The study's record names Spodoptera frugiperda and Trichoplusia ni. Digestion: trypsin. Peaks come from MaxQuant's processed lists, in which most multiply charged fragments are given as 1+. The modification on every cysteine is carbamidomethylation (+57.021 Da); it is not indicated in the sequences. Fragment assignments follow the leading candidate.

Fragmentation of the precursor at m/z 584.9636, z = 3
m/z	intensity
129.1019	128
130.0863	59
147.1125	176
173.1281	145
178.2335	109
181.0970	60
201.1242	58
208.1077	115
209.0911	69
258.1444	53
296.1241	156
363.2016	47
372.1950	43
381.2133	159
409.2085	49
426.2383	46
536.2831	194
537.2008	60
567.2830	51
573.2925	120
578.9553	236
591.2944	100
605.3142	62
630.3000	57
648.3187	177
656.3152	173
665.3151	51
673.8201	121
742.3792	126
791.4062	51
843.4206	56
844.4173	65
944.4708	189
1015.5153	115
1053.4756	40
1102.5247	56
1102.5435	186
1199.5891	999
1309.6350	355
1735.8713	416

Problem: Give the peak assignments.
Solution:
- 147.1125: y1 +K
- 605.3142: y5
- 742.3792: y6 +H
- 843.4206: y7 +T
- 944.4708: y8 +T
- 1015.5153: y9 +A
- 1102.5435: y10 +S
- 1199.5891: y11 +P
- 426.2383: b4
- 129.1019: y1-H2O
- 130.0863: y1-NH3
- 258.1444: y2-H2O
- 591.2944: y11-H2O++
- 1309.6350: y12-H2O
- 208.1077: b2-H2O
- 209.0911: b2-NH3
- 296.1241: b3-NH3
- 409.2085: b4-NH3
- 536.2831: b5-H2O
- 791.4062: b8-H2O
- 630.3000: b12-H2O++
- 673.8201: b13-H2O++
- 578.9553: prec-H2O+++
- 173.1281: int SL-CO
- 201.1242: int SL

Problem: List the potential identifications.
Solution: QPSLQPSATTHESIEK 99%

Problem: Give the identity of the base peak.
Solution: The ion y11 accounts for m/z 1199.5891: the last 11 residues (PSATTHESIEK), charge 1+.

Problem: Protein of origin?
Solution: Uncharacterized protein LOC113498845 (LOC113498845, A0A7E5W2E2, Trichoplusia ni), residues 198 to 213.